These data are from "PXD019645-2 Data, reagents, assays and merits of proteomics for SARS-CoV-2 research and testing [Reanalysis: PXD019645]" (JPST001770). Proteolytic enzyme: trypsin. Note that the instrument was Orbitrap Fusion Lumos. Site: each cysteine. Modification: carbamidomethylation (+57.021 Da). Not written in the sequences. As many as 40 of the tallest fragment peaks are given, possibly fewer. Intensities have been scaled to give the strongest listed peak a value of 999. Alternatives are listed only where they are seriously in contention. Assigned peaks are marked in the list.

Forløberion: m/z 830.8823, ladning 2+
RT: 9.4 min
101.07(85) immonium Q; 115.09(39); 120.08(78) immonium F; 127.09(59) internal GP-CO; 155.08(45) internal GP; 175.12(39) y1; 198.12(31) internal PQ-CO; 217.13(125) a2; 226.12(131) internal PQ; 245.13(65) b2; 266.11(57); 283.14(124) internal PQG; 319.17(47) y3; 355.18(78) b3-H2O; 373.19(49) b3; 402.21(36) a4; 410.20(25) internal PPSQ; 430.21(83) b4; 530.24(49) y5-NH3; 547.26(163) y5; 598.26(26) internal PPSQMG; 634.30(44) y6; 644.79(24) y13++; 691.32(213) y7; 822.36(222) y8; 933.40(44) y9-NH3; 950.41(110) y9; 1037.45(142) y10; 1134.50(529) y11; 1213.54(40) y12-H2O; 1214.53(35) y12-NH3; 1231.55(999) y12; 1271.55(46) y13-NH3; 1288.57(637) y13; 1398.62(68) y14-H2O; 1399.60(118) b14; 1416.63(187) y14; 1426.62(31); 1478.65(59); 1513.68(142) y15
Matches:
1) FPQGPPSQMGSPMGSR (0.99)
PTMs: none | Formula: C70H109N21O22S2 | Bonds covered: 14 of 15 | Neutral mass: 1659.750 Da | Order not shown by the fragments: P12-M13